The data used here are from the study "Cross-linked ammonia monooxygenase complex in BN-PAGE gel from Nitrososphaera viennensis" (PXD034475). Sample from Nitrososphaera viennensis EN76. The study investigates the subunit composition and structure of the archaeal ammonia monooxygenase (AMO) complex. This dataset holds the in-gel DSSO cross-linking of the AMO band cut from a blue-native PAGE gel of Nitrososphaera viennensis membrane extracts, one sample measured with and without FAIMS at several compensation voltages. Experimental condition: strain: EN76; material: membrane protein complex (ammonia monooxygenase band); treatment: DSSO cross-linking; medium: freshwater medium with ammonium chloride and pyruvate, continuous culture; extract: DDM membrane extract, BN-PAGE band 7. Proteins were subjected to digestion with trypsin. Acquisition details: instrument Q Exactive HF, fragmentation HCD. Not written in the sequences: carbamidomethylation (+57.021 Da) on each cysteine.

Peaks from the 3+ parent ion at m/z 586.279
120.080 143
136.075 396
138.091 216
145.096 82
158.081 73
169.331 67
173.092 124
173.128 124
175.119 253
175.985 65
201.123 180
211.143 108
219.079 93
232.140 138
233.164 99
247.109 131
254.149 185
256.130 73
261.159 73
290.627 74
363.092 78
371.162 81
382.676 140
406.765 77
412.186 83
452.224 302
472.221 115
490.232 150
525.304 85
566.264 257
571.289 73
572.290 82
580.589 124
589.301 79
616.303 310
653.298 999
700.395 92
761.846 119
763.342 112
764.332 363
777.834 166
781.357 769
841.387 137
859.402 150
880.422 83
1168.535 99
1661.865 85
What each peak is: [(175.119, "y1"), (232.140, "y2"), (452.224, "y4"), (566.264, "y5"), (653.298, "y6"), (781.357, "y7"), (880.422, "y8"), (1168.535, "y12"), (173.092, "b2"), (490.232, "b5"), (589.301, "b6"), (763.342, "y7-H2O"), (764.332, "y7-NH3"), (254.149, "b3-H2O"), (472.221, "b5-H2O"), (525.304, "b6-CH4SO"), (571.289, "b6-H2O"), (859.402, "b10-H2O"), (145.096, "a2"), (173.128, "internal TV-CO"), (201.123, "internal TV"), (219.079, "internal AM[Oxidation]"), (247.109, "internal M[Oxidation]V"), (136.075, "imm. Y")]
Peptide: ATVAM[Oxidation]VGGSSVQSNGYGR (0.99)
Elemental formula: C71H117N23O27S; Share of listed intensity explained: 68%; Bonds covered: 10 of 17; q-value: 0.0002; Protein: Copper resistance protein CopC/CopD (NVIE_014310, A0A060HR63); Protein positions: 419-436; Neutral mass: 1755.815 Da; Order taken from the database: A1-T2, V3-M5, G7-S10, G15-Y16